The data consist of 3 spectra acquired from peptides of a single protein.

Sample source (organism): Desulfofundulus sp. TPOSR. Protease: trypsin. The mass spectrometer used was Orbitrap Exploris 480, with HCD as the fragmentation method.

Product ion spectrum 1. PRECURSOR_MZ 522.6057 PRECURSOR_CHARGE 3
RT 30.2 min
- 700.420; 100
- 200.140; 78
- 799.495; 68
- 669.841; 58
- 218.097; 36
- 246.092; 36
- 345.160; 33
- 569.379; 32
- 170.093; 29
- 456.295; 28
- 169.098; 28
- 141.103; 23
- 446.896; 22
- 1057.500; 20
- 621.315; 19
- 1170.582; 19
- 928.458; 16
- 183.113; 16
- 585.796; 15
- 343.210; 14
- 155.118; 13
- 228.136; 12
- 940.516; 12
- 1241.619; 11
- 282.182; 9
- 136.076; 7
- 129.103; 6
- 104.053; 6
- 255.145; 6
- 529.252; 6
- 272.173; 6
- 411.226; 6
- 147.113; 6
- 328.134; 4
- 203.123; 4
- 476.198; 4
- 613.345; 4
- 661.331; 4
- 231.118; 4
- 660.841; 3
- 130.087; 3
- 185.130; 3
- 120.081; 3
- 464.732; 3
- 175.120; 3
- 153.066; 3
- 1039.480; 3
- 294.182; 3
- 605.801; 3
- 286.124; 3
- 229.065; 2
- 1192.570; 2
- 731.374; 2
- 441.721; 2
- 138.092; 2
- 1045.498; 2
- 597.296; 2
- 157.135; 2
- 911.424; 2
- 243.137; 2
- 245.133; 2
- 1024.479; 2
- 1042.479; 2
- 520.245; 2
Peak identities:
imm F: 120.081
y1-H2O: 129.103
y1-NH3: 130.087
imm Y: 136.076
y1: 147.113
a2: 200.140
b2: 228.136
LPA internal: 282.182
y2: 294.182
PALE internal: 411.226
y11³⁺: 446.896
y7²⁺: 464.732
y8-H2O²⁺: 520.245
y8²⁺: 529.252
y9²⁺: 585.796
y4: 613.345
y10²⁺: 621.315
y11-H2O²⁺: 660.841
y11-NH3²⁺: 661.331
y11²⁺: 669.841
y7-NH3: 911.424
y7: 928.458
y8-H2O: 1039.480
y8: 1057.500
y9: 1170.582
y10: 1241.619
Ranking:
#1 NLPALEEGERYFK (99%)
Probably co-isolated: NMVMILAPR (2+, m/z 522.79): y1 175.120, b2 246.092, y2 272.173, y3 343.210, b3 345.160, y4 456.295, b4 476.198, y5 569.379, y6 700.420

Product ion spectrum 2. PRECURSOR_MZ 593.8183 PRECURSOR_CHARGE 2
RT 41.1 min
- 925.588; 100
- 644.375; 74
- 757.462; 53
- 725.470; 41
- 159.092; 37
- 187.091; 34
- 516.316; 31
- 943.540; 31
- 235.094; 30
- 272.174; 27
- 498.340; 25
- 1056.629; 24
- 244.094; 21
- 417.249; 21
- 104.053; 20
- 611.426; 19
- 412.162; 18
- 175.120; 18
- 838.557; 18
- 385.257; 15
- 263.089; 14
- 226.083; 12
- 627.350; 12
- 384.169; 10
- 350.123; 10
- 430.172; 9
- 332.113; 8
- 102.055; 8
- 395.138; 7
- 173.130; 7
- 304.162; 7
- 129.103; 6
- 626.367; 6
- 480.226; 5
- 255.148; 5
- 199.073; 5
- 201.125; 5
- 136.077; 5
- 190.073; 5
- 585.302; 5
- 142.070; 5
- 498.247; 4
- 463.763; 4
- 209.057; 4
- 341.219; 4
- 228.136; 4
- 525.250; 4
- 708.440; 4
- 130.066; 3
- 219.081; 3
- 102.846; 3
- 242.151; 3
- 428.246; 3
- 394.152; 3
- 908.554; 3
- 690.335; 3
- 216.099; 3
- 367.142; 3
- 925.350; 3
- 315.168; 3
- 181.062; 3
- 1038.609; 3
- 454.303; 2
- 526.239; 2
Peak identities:
a1: 102.055
imm W: 159.092
y1: 175.120
a2: 216.099
b2-H2O: 226.083
QV internal: 228.136
LQ internal: 242.151
b2: 244.094
y2: 304.162
LQV internal: 341.219
b3-H2O: 412.162
y3: 417.249
b3: 430.172
LQVL internal: 454.303
y7-NH3²⁺: 463.763
y4: 516.316
b4-H2O: 525.250
precursor-NH3²⁺: 585.302
y5-H2O: 626.367
y5-NH3: 627.350
y5: 644.375
y6: 757.462
y7: 943.540
Ranking:
#1 ENWLQVLER (99%)

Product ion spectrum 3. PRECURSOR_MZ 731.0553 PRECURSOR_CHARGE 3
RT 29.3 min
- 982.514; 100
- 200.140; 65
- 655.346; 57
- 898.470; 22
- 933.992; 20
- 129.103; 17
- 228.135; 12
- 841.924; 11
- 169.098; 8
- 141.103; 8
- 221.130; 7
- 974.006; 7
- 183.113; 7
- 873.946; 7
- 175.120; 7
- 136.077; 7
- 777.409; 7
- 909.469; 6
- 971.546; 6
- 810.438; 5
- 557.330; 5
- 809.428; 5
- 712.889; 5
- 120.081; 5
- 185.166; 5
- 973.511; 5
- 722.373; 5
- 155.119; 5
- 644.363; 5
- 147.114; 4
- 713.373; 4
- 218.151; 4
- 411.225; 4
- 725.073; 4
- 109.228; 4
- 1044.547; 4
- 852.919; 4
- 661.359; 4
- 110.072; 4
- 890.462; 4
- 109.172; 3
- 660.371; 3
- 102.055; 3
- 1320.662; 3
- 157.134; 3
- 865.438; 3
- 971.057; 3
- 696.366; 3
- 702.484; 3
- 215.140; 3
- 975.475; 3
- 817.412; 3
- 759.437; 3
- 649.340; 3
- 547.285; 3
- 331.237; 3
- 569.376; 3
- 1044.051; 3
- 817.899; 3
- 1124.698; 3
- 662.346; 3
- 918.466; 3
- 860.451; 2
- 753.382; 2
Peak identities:
imm E: 102.055
imm F: 120.081
y1-H2O: 129.103
imm Y: 136.077
PA-CO internal: 141.103
y1: 147.114
PA internal: 169.098
a2: 200.140
y2: 218.151
b2: 228.135
y3: 331.237
PALE internal: 411.225
y5: 557.330
y6: 644.363
y17³⁺: 655.346
y12²⁺: 712.889
y13²⁺: 777.409
b14²⁺: 817.899
y14²⁺: 841.924
y15²⁺: 898.470
y16²⁺: 933.992
y17-H2O²⁺: 973.511
y17-NH3²⁺: 974.006
y17²⁺: 982.514
Ranking:
#1 NLPALEEGERYFKSPEIAK (99%)

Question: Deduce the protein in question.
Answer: Uncharacterized conserved protein, DUF169 family (SAMN02745219_02339, A0A1M6IIP1, Desulfofundulus thermosubterraneus).

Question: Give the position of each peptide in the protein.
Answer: NLPALEEGERYFK (104-116), NLPALEEGERYFKSPEIAK (104-122), ENWLQVLER (249-257).

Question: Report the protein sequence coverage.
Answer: The peptides cover 28 of the 264 residues, i.e. 11%.